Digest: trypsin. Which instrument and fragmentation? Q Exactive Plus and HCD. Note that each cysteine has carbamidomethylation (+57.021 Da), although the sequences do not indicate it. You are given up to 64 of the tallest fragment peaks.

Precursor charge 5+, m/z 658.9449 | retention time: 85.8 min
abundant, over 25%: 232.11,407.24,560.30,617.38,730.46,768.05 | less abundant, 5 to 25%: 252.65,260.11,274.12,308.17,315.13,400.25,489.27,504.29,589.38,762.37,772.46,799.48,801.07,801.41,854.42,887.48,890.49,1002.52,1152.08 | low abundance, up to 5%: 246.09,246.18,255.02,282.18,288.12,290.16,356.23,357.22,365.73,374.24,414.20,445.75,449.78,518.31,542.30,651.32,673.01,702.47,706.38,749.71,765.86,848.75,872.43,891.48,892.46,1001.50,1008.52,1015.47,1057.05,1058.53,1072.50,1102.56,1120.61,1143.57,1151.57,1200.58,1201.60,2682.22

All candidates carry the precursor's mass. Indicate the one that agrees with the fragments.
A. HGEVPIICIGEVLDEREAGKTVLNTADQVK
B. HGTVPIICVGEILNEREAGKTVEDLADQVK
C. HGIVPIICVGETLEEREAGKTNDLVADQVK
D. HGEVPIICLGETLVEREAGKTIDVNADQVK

C
Matching the b and y ions to the spectrum gives 4 for A, 4 for B, 22 for C and 6 for D.

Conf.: 99%
Assignments: 232.11: CV-28 internal | 246.18: y2 | 252.65: b5^2 | 260.11: CV internal | 274.12: IC internal | 288.12: GET internal | 290.16: b3-18 | 308.17: b3 | 315.13: ADQ internal | 356.23: y3-18 | 357.22: y3-17 | 365.73: b7^2 | 374.24: y3 | 407.24: b4 | 414.20: VADQ internal | 445.75: b8^2 | 489.27: y4 | 504.29: b5 | 542.30: y5-18 | 560.30: y5 | 589.38: a6 | 617.38: b6 | 702.47: a7 | 730.46: b7 | 768.05: y21^3 | 772.46: y7 | 801.07: y22^3 | 801.41: y22^3 M+1 | 854.42: y23^3 | 887.48: y8 | 890.49: b8 | 1002.52: b18^2 | 1058.53: y19^2 | 1102.56: y10 | 1151.57: y21^2 | 1152.08: y21^2 M+1